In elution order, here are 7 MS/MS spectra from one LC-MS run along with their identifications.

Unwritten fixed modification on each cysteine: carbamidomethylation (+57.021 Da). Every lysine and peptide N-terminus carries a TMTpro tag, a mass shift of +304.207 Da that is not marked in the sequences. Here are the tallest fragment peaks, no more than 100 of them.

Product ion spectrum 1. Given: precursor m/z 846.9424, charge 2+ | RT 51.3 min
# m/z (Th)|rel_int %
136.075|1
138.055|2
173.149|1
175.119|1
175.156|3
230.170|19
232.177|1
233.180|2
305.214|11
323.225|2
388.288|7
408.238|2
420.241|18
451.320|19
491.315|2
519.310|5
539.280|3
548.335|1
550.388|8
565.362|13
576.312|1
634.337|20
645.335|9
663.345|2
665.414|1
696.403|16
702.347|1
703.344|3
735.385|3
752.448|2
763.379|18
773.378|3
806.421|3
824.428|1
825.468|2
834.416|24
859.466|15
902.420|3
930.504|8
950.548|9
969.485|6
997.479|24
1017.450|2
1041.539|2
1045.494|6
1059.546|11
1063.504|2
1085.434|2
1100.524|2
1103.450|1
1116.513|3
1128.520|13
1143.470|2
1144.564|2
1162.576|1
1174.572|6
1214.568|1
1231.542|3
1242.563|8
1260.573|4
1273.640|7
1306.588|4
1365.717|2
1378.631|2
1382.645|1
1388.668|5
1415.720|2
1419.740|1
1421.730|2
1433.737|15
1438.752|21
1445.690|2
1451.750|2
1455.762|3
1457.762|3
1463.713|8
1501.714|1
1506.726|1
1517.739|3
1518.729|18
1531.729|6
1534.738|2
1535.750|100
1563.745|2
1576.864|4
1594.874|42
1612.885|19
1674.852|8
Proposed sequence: DVDEAYMNK
Match confidence: very strong, 99%
Could also be: none close
Chemical formula: C61[13C]14H119N13[15N]4O24S
Peak annotations: [(136.075, "Imm-Y"), (305.214, "whole tag"), (420.241, "b1"), (451.320, "y1"), (491.315, "a2"), (519.310, "b2"), (548.335, "y2-NH3"), (565.362, "y2"), (634.337, "b3"), (696.403, "y3"), (735.385, "a4"), (763.379, "b4"), (806.421, "a5"), (834.416, "b5"), (859.466, "y4"), (930.504, "y5"), (969.485, "a6"), (997.479, "b6"), (1041.539, "y6-H2O"), (1059.546, "y6"), (1100.524, "a7"), (1128.520, "b7"), (1174.572, "y7"), (1214.568, "a8"), (1242.563, "b8"), (1273.640, "y8")]

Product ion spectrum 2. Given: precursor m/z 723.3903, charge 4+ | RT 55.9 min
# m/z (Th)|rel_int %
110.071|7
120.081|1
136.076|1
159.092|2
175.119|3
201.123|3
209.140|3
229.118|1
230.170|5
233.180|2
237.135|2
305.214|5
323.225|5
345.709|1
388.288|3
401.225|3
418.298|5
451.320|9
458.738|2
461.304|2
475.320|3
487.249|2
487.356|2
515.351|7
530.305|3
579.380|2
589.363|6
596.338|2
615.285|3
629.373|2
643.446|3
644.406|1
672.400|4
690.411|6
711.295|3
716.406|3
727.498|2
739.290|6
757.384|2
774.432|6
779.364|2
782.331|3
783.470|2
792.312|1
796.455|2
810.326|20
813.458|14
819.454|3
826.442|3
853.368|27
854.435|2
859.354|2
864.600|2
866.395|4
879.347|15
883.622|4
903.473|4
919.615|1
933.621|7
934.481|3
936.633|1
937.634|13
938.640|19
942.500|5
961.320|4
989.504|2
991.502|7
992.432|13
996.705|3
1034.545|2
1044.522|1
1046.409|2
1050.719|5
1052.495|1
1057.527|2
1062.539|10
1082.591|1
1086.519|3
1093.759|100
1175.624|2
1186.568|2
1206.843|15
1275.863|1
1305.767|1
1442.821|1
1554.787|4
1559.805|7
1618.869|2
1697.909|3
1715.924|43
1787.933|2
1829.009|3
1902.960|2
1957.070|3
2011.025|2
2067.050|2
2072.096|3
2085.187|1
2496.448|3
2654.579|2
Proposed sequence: IGNTEDGALPKEDEPSVGQVAR
Match confidence: very strong, 99%
Could also be: none close
Chemical formula: C111[13C]14H206N30[15N]4O43
Source protein: (E3-independent) E2 ubiquitin-conjugating enzyme (Ube2o, A0A8I6A0W6)
Location: 660-681
Taxon: Rattus norvegicus
Peak annotations: [(175.119, "y1"), (305.214, "whole tag"), (418.298, "b1"), (475.320, "b2"), (530.305, "y5"), (589.363, "b3"), (629.373, "y6"), (643.446, "internal-LPK"), (672.400, "b4-H2O"), (690.411, "b4"), (716.406, "y7"), (774.432, "internal-PKED"), (813.458, "y8"), (819.454, "b5"), (903.473, "internal-PKEDE"), (934.481, "b6"), (942.500, "y9"), (991.502, "b7"), (1034.545, "a8"), (1044.522, "b8-H2O"), (1057.527, "y10"), (1062.539, "b8"), (1175.624, "b9"), (1186.568, "y11"), (1618.869, "y12"), (1697.909, "y13-H2O"), (1715.924, "y13"), (1829.009, "y14"), (1957.070, "y16"), (2072.096, "y17")]

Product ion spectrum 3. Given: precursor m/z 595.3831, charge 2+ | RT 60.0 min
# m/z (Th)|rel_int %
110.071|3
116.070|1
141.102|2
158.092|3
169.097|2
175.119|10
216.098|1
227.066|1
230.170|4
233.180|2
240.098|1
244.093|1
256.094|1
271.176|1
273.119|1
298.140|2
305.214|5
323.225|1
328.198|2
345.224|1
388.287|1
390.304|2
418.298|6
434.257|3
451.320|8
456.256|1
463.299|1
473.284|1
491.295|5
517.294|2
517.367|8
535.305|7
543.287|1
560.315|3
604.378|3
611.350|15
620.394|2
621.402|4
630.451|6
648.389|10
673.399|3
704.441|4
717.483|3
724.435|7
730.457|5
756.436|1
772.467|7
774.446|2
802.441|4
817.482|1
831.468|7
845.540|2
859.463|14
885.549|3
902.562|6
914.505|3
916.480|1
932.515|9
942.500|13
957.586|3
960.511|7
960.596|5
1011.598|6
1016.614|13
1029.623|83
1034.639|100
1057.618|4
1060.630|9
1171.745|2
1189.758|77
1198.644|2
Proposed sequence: LVISQGLR
Match confidence: strong, 90%
Could also be: none close
Chemical formula: C47[13C]7H97N13[15N]2O14
Source protein: Mitochondrial potassium channel ATP-binding subunit (Abcb8, Q5RKI8)
Location: 250-257
Taxon: Rattus norvegicus
Peak annotations: [(158.092, "y1-NH3"), (175.119, "y1"), (271.176, "y2-NH3"), (305.214, "whole tag"), (328.198, "y3-NH3"), (345.224, "y3"), (390.304, "a1"), (418.298, "b1"), (456.256, "y4-NH3"), (473.284, "y4"), (517.367, "b2"), (543.287, "y5-NH3"), (560.315, "y5"), (630.451, "b3"), (673.399, "y6"), (717.483, "b4"), (772.467, "y7"), (845.540, "b5"), (902.562, "b6"), (1189.758, "prec")]

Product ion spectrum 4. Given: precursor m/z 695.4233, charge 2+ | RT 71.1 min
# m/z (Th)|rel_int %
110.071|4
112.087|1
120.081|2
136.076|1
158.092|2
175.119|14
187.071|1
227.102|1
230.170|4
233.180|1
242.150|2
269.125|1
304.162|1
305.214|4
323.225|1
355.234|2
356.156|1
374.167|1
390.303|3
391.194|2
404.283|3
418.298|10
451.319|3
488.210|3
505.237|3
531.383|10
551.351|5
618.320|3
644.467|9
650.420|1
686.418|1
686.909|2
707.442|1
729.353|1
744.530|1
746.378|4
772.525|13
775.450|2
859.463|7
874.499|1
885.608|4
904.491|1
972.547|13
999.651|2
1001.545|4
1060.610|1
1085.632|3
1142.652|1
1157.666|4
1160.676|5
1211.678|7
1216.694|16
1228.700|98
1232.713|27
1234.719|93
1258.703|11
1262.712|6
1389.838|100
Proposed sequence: LLLQINSER
Match confidence: very strong, 99%
Could also be: none close
Chemical formula: C55[13C]7H109N15[15N]2O18
Source protein: Huntingtin (Htt, P51111)
Location: 2565-2573
Taxon: Rattus norvegicus
Peak annotations: [(112.087, "Imm-R-NH3"), (158.092, "y1-NH3"), (175.119, "y1"), (304.162, "y2"), (305.214, "whole tag"), (355.234, "internal-LLQ"), (374.167, "y3-NH3"), (390.303, "a1"), (391.194, "y3"), (418.298, "b1"), (488.210, "y4-NH3"), (505.237, "y4"), (531.383, "b2"), (618.320, "y5"), (644.467, "b3"), (686.418, "prec-H2O^2+"), (686.909, "prec-NH3^2+"), (729.353, "y6-NH3"), (744.530, "a4"), (746.378, "y6"), (772.525, "b4"), (859.463, "y7"), (885.608, "b5"), (972.547, "y8"), (999.651, "b6"), (1389.838, "prec")]

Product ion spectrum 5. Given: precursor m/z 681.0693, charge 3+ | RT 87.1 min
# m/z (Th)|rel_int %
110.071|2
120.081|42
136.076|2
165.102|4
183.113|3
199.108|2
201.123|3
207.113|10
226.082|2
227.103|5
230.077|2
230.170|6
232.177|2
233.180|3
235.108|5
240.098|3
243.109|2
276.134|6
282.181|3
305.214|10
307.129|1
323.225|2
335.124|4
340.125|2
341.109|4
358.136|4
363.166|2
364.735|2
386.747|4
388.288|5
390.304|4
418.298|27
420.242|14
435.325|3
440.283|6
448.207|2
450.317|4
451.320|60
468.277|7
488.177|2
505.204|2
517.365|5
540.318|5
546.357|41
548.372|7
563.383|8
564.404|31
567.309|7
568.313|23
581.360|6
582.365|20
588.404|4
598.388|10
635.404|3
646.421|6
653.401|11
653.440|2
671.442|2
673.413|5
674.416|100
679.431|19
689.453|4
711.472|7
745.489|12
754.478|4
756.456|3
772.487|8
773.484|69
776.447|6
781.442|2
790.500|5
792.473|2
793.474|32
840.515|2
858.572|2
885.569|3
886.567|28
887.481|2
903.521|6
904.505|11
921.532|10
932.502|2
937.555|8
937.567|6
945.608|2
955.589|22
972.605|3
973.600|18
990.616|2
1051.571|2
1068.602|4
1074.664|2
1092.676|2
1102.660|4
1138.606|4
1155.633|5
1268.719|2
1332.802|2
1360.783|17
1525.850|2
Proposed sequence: LQQVLSFQNDLK
Match confidence: very strong, 99%
Could also be: none close
Chemical formula: C80[13C]14H155N19[15N]4O26
Peak annotations: [(120.081, "Imm-F"), (183.113, "internal-LS-H2O"), (201.123, "internal-LS"), (207.113, "internal-SF-CO"), (230.077, "internal-ND"), (235.108, "internal-SF"), (243.109, "internal-QN"), (276.134, "internal-FQ"), (305.214, "whole tag"), (358.136, "internal-QND"), (363.166, "internal-SFQ"), (390.304, "a1"), (418.298, "b1"), (451.320, "y1"), (505.204, "internal-FQND"), (546.357, "b2"), (564.404, "y2"), (646.421, "a3"), (674.416, "b3"), (679.431, "y3"), (745.489, "a4"), (756.456, "b4-NH3"), (773.484, "b4"), (776.447, "y4-NH3"), (793.474, "y4"), (858.572, "a5"), (886.567, "b5"), (903.521, "y5-H2O"), (904.505, "y5-NH3"), (921.532, "y5"), (945.608, "a6"), (955.589, "b6-H2O"), (973.600, "b6"), (1051.571, "y6-NH3"), (1068.602, "y6"), (1102.660, "b7-H2O"), (1138.606, "y7-NH3"), (1155.633, "y7"), (1268.719, "y8")]
Probably co-isolated: IVATTLSNPELFK (3+), giving b2 517.365, b3 588.404, y2 598.388, b4 689.453, y3 711.472, b5 790.500, y4 840.515, y5 937.567, b7 990.616

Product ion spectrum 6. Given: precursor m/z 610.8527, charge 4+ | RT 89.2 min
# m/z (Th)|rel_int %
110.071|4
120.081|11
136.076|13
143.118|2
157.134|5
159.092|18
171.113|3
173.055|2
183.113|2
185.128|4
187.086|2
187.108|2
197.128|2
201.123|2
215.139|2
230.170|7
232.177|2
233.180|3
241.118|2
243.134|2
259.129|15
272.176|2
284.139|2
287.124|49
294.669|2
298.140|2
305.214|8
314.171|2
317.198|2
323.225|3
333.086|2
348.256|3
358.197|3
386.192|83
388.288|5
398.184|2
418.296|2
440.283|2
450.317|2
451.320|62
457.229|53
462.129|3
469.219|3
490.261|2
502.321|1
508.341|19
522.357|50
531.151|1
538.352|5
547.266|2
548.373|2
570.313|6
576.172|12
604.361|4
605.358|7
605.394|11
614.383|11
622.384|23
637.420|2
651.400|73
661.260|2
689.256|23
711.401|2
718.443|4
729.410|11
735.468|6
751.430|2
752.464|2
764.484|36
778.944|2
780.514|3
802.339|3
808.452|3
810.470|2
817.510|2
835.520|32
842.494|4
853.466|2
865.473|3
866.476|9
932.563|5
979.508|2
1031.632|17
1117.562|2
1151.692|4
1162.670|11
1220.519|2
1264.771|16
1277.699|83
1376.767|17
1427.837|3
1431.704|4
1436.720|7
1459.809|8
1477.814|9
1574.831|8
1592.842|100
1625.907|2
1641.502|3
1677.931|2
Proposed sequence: RPFGVAVMDVTDIINGK
Match confidence: very strong, 99%
Could also be: none close
Chemical formula: C97[13C]14H184N24[15N]4O30S
Peak annotations: [(120.081, "Imm-F"), (305.214, "whole tag"), (451.320, "y1"), (508.341, "y2"), (605.358, "y3-NH3"), (622.384, "y3"), (718.443, "y4-NH3"), (735.468, "y4"), (853.466, "b13^2+"), (932.563, "b6"), (1031.632, "b7"), (1162.670, "b8"), (1277.699, "b9"), (1376.767, "b10"), (1459.809, "b11-H2O"), (1477.814, "b11"), (1574.831, "b12-H2O"), (1592.842, "b12")]

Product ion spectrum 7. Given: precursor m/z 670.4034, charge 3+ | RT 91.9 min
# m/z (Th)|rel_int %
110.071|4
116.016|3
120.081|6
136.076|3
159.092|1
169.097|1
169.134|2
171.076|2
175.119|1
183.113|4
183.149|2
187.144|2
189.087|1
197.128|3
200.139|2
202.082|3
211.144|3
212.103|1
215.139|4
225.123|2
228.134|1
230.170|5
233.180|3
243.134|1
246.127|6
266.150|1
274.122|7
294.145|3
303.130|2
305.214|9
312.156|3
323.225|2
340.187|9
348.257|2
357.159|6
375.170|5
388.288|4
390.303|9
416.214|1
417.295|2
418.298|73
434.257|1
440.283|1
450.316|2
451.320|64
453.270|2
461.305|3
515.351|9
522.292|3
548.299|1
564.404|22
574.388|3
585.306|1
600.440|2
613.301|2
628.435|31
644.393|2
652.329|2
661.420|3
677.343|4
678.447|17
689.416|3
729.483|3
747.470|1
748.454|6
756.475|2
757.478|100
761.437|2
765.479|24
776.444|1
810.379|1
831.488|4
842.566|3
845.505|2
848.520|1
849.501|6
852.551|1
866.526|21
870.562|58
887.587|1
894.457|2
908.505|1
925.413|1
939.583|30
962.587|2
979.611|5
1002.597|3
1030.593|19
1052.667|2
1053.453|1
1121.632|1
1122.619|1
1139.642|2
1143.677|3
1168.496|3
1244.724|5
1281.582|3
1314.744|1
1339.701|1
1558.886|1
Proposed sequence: IPLELCLTSNIK
Match confidence: very strong, 99%
Could also be: none close
Chemical formula: C78[13C]14H159N17[15N]4O25S
Source protein: Adenosine deaminase-like (A0ABK0LMV3)
Location: 254-265
Taxon: Rattus norvegicus
Peak annotations: [(171.076, "internal-TS-H2O"), (183.149, "internal-PL-CO"), (187.144, "internal-LT-CO"), (189.087, "internal-TS"), (197.128, "internal-LT-H2O"), (200.139, "internal-NI-CO"), (202.082, "internal-SN"), (211.144, "internal-PL"), (215.139, "internal-LT"), (225.123, "internal-LE-H2O"), (228.134, "internal-NI"), (243.134, "internal-LE"), (246.127, "internal-LC-CO"), (274.122, "internal-LC"), (303.130, "internal-TSN"), (305.214, "whole tag"), (340.187, "internal-PLE"), (357.159, "internal-CLT-H2O"), (375.170, "internal-CLT"), (390.303, "a1"), (416.214, "internal-LTSN"), (418.298, "b1"), (451.320, "y1"), (453.270, "internal-PLEL"), (515.351, "b2"), (564.404, "y2"), (600.440, "a3"), (613.301, "internal-PLELC"), (628.435, "b3"), (661.420, "y3-NH3"), (678.447, "y3"), (729.483, "a4"), (747.470, "y4-H2O"), (748.454, "y4-NH3"), (757.478, "b4"), (765.479, "y4"), (842.566, "a5"), (848.520, "y5-H2O"), (849.501, "y5-NH3"), (852.551, "b5-H2O"), (866.526, "y5"), (870.562, "b5"), (962.587, "y6-NH3"), (979.611, "y6"), (1002.597, "a6"), (1030.593, "b6"), (1121.632, "y7-H2O"), (1122.619, "y7-NH3"), (1139.642, "y7"), (1143.677, "b7"), (1244.724, "b8"), (1558.886, "b11")]

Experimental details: The origin of the sample is Rattus norvegicus. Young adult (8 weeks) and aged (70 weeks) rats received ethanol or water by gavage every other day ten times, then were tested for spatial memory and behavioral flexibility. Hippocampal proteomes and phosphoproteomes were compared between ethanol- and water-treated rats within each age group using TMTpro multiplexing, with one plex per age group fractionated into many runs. Recorded for this sample: material: hippocampus; time: young adult (8 weeks old at start); tmt mix: ethanol gavage and water gavage rats; fraction: 16. Peptides were produced with trypsin as the protease. Spectra were acquired on Q Exactive HF.